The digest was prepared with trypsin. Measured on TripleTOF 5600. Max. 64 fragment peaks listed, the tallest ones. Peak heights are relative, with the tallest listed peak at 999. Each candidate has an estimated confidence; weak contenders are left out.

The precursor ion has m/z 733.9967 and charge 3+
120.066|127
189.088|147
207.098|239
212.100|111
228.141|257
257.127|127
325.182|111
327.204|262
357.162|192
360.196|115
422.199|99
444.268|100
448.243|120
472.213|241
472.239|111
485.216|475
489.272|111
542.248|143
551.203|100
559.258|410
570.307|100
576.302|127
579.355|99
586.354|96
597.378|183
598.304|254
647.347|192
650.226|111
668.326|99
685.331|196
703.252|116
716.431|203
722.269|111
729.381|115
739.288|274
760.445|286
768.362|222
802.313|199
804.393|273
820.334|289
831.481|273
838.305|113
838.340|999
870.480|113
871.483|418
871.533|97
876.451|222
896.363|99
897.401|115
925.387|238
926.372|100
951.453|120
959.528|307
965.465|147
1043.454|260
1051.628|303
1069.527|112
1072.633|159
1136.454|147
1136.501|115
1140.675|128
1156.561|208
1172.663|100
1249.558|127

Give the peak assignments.
y1 120.066
y2 207.098
y4 448.243
y5 576.302
y7 804.393
y8 951.453
b2 189.088
b7 739.288
b8 838.340
b9 925.387
b11 1136.454
b12 1249.558
b6-H2O 650.226
b8-H2O 820.334
PMQ internal 357.162
PMQQ internal 485.216
PMQQI internal 598.304
PMQQIS internal 685.331

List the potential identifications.
STGC[Carbamidomethyl]DFAVSPNLM[Oxidation]PMQQIST, 95%

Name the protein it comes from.
Succinyl-CoA:3-ketoacid coenzyme A transferase 1, mitochondrial (Oxct1, Q9D0K2), residues 501 to 520.

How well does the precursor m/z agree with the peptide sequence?
Expected m/z 733.9955; deviation +1.7 ppm.

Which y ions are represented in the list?
y1, y2, y4, y5, y7 and y8.

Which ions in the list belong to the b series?
b2, b7, b8, b9, b11 and b12.